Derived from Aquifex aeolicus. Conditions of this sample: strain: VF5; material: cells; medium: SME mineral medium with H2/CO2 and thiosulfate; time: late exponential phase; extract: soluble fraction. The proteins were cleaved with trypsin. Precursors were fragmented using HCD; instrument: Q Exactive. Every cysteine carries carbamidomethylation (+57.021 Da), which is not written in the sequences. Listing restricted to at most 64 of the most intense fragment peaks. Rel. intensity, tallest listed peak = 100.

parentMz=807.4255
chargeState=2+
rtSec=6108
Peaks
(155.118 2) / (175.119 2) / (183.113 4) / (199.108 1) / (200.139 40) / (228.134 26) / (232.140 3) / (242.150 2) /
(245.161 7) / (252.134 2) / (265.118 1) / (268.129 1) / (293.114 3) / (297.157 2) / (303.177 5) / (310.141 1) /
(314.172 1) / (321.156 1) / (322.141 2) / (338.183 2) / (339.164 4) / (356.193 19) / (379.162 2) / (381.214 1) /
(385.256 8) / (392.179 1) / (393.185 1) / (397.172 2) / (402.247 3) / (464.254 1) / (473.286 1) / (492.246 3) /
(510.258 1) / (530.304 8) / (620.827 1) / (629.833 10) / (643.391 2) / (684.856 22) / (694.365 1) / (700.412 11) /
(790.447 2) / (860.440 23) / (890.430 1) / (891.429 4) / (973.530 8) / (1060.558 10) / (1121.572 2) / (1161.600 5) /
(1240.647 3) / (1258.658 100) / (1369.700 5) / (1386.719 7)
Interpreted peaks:
y1: 175.119
int(PT): 199.108
a2: 200.139
b2: 228.134
y2: 232.140
int(IQ): 242.150
y3: 303.177
b3-H2O: 338.183
b3-NH3: 339.164
b3: 356.193
y4: 402.247
y5: 473.286
y6: 530.304
y13-H2O^2+: 620.827
y13^2+: 629.833
y7: 643.391
y14-H2O^2+: 684.856
y8: 700.412
y9: 860.440
y10: 973.530
y11: 1060.558
y12: 1161.600
y13-H2O: 1240.647
y13: 1258.658
y14-NH3: 1369.700
y14: 1386.719
Possible peptides: {"NIQPTSICGLGAVAGR": "99%"}
Formula: C67H116N22O22S; Calculated monoisotopic mass: 1612.8355 Da; Error: +0.6 ppm; Intensity explained: 85%; Bond coverage: 14 of 15; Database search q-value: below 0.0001; Taxon: Aquifex aeolicus; Precursor neutral mass: 1612.836 Da; Residues whose order the peaks leave open: N1-I2